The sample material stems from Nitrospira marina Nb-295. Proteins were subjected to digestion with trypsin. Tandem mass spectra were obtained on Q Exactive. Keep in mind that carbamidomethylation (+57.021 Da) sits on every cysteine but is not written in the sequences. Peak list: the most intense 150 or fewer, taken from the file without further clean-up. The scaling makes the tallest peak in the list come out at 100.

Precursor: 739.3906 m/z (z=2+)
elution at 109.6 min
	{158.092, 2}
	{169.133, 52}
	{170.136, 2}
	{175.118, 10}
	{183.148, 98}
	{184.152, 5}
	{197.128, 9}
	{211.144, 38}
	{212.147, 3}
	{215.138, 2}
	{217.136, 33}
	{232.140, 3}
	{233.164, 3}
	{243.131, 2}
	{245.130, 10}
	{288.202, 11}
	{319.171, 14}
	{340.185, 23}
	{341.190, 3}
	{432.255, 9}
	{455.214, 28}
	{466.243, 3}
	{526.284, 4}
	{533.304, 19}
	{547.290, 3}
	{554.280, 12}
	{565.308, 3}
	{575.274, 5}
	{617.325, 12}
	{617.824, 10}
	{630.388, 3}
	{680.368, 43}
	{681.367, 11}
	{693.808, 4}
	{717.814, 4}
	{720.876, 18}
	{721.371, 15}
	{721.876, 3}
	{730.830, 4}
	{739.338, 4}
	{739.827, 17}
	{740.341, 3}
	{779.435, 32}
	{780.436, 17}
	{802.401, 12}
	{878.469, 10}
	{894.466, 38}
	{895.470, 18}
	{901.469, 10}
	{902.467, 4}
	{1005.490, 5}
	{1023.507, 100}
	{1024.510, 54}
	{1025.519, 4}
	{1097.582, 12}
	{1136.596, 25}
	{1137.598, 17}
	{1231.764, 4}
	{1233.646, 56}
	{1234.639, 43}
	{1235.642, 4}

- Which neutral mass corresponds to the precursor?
  Taking the proton mass 1.00728 off the m/z and then multiplying by 2 gives 1476.767 Da.

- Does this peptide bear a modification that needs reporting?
  No, nothing to report.

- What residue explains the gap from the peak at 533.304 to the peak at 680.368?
  They sit 147.064 apart, and that matches phenylalanine (F) (residue mass 147.068).

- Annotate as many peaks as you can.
  175.118 y1 +R; 232.140 y2 +G; 319.171 y3 +S; 432.255 y4 +I; 533.304 y5 +T; 680.368 y6 +F; 779.435 y7 +V; 894.466 y8 +D; 1023.507 y9 +E; 1136.596 y10 +I; 1233.646 y11 +P; 617.325 y11^2; 245.130 b2 +LM; 158.092 y1-NH3; 1005.490 y9-H2O; 217.136 a2; 183.148 int. PI-CO; 197.128 int. TI-H2O; 211.144 int. PI; 215.138 int. TI; 243.131 int. IE; 340.185 int. PIE; 455.214 int. PIED; 554.280 int. PIEDV; 184.152 int. PI-CO+i; 212.147 int. PI+i; 341.190 int. PIE+i; 617.824 y11^2+i; 681.367 y6+i; 780.436 y7+i; 895.470 y8+i; 1024.510 y9+i; 1025.519 y9+2i; 1137.598 y10+i; 1234.639 y11+i; 1235.642 y11+2i

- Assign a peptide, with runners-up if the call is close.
  LMPIEDVFTISGR
Match probability: 99%
Next best: nothing close

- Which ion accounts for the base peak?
  m/z 1023.507: y9, the last 9 residues (EDVFTISGR), charge 1+.

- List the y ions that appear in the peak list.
  y1, y2, y3, y4, y5, y6, y7, y8, y9, y10 and y11.

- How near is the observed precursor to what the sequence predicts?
  The deviation from the calculated m/z of 739.3896 is +1.3 ppm.